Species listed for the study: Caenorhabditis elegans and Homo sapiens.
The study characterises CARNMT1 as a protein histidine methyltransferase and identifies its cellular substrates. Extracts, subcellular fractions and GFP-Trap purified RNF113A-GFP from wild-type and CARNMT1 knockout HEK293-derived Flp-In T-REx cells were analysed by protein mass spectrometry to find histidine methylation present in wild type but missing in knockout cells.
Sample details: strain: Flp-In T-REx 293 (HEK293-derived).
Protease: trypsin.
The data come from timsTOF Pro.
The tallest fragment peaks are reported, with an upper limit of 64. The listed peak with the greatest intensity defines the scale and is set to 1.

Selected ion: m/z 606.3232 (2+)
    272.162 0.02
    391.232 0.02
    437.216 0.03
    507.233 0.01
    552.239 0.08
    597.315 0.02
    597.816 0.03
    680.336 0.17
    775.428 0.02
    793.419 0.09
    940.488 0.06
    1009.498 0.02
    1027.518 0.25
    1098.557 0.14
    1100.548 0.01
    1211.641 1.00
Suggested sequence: LASFLKDFDR - 99%
PTMs: none
Theoretical neutral mass: 1210.6346 Da
Intensity explained: 98%
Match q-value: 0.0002
Protein: Borealin (CDCA8, Q53HL2)
Precursor neutral mass: 1210.632 Da
Interpreted peaks: 272.162 b(3) | 437.216 y(3) | 552.239 y(4) | 597.315 p-H2O^2 | 597.816 p-NH3^2 | 680.336 y(5) | 775.428 b(7) | 793.419 y(6) | 940.488 y(7) | 1009.498 y(8)-H2O | 1027.518 y(8) | 1098.557 y(9) | 1211.641 p